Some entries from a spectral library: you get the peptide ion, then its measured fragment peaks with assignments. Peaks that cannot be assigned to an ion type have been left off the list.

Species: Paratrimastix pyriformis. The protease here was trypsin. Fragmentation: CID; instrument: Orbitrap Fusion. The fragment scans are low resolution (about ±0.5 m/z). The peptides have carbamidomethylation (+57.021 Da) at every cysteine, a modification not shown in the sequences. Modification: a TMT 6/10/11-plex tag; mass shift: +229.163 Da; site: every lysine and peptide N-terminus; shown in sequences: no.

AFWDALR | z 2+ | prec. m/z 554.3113
[175.1, 11] (y1)
[271.3, 2] (y2-NH3)
[273.2, 3] (a1)
[301.4, 7] (b1)
[342.3, 3] (y3-NH3)
[359.3, 79] (y3)
[360.3, 2] (y3 iso1)
[448.4, 6] (b2)
[545.3, 10] (prec-H2O++)
[606.4, 17] (a3)
[634.4, 5] (b3)
[660.3, 4] (y5)
[749.4, 100] (b4)
[807.4, 10] (y6)
[820.5, 19] (b5)
[905.6, 4] (a6)
[933.5, 17] (b6)
Posterior probability: 0.99

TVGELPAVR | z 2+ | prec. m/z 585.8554
[175.2, 17] (y1)
[257.2, 8] (y2-NH3)
[303.3, 15] (a1)
[331.2, 26] (b1)
[402.3, 4] (a2)
[412.3, 4] (b2-H2O)
[425.2, 22] (y4-NH3)
[430.2, 17] (b2)
[442.3, 20] (y4)
[443.3, 3] (y4 iso1)
[487.3, 12] (b3)
[488.4, 3] (b3 iso1)
[555.5, 100] (y5)
[576.8, 84] (prec-H2O++)
[616.3, 89] (b4)
[617.3, 8] (b4 iso1)
[684.5, 5] (y6)
[729.5, 92] (b5)
[741.4, 46] (y7)
[840.4, 37] (y8)
[841.6, 5] (y8 iso1)
[897.6, 50] (b7)
[978.5, 4] (b8-H2O)
[996.5, 35] (b8)
Posterior probability: 0.99

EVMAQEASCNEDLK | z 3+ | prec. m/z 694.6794
[376.4, 90] (y1)
[377.4, 17] (y1 iso1)
[394.9, 9] (b5++)
[430.2, 3] (a2)
[458.3, 8] (b2)
[459.4, 47] (b6++)
[489.3, 43] (y2)
[490.4, 10] (y2 iso1)
[494.9, 44] (b7++)
[538.2, 22] (b8++)
[548.0, 26] (y7++)
[583.7, 10] (y8++)
[586.3, 5] (y3-H2O)
[589.3, 22] (b3)
[590.4, 7] (b3 iso1)
[604.4, 50] (y3)
[605.4, 20] (y3 iso1)
[609.5, 14] (b9-H2O++)
[660.3, 17] (b4)
[661.5, 9] (b4 iso1)
[675.3, 5] (b10++)
[733.4, 16] (y4)
[734.4, 5] (y4 iso1)
[740.1, 100] (b11++)
[797.2, 12] (b12++)
[829.5, 4] (y5-H2O)
[830.4, 6] (y5-NH3)
[831.5, 3] (y5-NH3 iso1)
[847.4, 20] (y5)
[848.5, 11] (y5 iso1)
[854.3, 46] (b13++)
[917.4, 20] (b6)
[918.6, 11] (b6 iso1)
[988.5, 38] (b7)
[989.5, 25] (b7 iso1)
[1007.4, 6] (y6)
[1008.4, 4] (y6 iso1)
[1075.5, 12] (b8)
[1076.6, 10] (b8 iso1)
[1094.6, 7] (y7)
[1095.5, 6] (y7 iso1)
[1235.7, 6] (b9)
Posterior probability: 0.99